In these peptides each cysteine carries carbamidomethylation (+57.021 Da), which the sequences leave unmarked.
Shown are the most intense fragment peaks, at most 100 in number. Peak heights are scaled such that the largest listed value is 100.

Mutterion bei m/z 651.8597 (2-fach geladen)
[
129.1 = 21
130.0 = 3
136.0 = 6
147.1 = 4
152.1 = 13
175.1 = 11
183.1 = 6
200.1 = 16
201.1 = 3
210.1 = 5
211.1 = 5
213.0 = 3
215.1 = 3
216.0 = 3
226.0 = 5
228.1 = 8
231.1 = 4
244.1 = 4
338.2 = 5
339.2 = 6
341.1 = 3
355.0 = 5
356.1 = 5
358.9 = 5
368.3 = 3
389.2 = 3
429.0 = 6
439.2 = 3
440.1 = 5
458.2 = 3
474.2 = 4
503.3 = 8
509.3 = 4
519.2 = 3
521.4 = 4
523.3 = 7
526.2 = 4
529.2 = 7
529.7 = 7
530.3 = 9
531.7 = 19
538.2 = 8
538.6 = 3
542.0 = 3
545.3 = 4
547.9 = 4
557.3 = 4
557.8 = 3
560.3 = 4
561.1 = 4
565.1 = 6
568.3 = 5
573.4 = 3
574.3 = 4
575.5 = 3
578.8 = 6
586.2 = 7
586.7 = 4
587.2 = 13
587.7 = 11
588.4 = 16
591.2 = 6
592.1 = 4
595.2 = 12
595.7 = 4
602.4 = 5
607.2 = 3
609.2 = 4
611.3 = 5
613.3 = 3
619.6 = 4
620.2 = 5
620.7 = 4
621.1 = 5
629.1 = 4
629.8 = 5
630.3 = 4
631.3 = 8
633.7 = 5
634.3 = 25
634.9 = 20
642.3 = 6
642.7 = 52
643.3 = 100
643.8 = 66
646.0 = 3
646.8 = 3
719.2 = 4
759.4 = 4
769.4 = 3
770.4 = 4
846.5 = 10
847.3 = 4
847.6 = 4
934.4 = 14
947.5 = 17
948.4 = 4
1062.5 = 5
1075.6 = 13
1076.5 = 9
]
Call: QVQTSQKNTLR
Estimated confidence: 99%
Modified residues: none | Elemental formula: C53H95N19O19 | Calculated monoisotopic mass: 1301.7052 Da | Mass error: -0.2 ppm | Explained intensity: 41% | Cleavages seen: 9 of 10 | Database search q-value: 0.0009 | Source protein: Desmoplakin (DSP, P15924) | Residues: 2452-2462 | Species: Homo sapiens | Observed mass: 1301.705 Da | Residues the ladder does not order: T9-L10
Interpreted peaks: [(175.1, "y1"), (200.1, "a2"), (210.1, "b2-H2O"), (211.1, "b2-NH3"), (228.1, "b2"), (338.2, "b3-H2O"), (339.2, "b3-NH3"), (356.1, "b3"), (389.2, "y3"), (439.2, "b4-H2O"), (440.1, "b4-NH3"), (503.3, "y4"), (526.2, "b5-H2O"), (538.2, "y9++"), (587.7, "y10++"), (613.3, "y5-H2O"), (631.3, "y5"), (643.3, "prec-H2O++"), (643.8, "prec-NH3++"), (759.4, "y6"), (846.5, "y7"), (847.3, "y7 isotope"), (947.5, "y8"), (948.4, "y8 isotope"), (1075.6, "y9"), (1076.5, "y9 isotope")]

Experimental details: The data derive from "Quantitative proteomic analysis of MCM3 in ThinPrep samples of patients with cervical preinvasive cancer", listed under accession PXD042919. Sample organism: Homo sapiens. Pilot clinical proteomics study testing whether proteins measured in residual ThinPrep cervical cytology samples (notably MCM3 and EVPL) can discriminate women with no lesion (NILM), ASC-US and low-grade lesion or worse (≥LSIL). These runs are the label-free DDA shotgun analyses of individual patient ThinPrep samples, measured in monthly batches on two Orbitrap instruments; targeted PRM was used for quantification. The sample: material: cervical cytology cells (ThinPrep liquid-based sample); method: Orbitrap Fusion Lumos, DDA. The digestion used trypsin. Expect fragment mass errors of up to 0.5 m/z.